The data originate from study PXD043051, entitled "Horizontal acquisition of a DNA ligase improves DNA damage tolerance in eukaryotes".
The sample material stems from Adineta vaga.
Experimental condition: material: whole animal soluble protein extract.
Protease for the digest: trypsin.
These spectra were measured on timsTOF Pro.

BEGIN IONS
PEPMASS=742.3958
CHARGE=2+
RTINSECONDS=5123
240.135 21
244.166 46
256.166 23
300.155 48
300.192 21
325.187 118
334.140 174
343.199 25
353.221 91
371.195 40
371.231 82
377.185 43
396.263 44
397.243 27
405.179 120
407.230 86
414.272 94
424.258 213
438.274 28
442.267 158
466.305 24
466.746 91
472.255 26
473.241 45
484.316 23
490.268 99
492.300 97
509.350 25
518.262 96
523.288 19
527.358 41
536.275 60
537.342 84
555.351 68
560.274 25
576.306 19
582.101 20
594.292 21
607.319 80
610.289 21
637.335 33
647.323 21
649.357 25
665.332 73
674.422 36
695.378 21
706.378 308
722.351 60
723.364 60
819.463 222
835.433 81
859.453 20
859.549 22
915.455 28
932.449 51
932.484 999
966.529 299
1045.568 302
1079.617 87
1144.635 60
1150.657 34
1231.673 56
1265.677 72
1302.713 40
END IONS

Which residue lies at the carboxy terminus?
K (lysine).

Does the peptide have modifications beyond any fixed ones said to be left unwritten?
No, nothing to report.

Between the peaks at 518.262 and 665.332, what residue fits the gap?
Observed 147.070, residue mass 147.068, matched to phenylalanine (F).

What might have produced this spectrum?
FADALFLGLEYPK [0.99]

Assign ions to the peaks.
y6 706.378; y8 966.529; y7 819.463; b3 334.140; b4 405.179; a5 490.268; b5 518.262; y9 1079.617; y3 407.230; b8 835.433; b6 665.332; y11 1265.677; y4 536.275; internal DAL 300.155; y2 244.166; a4 377.185; internal ADAL 371.195; y10 1150.657; a6 637.335; y5 649.357; b6-H2O 647.323

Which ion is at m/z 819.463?
At m/z 819.463: y7, corresponding to the last 7 residues (LGLEYPK), charge 1+.

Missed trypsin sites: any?
No missed cleavages.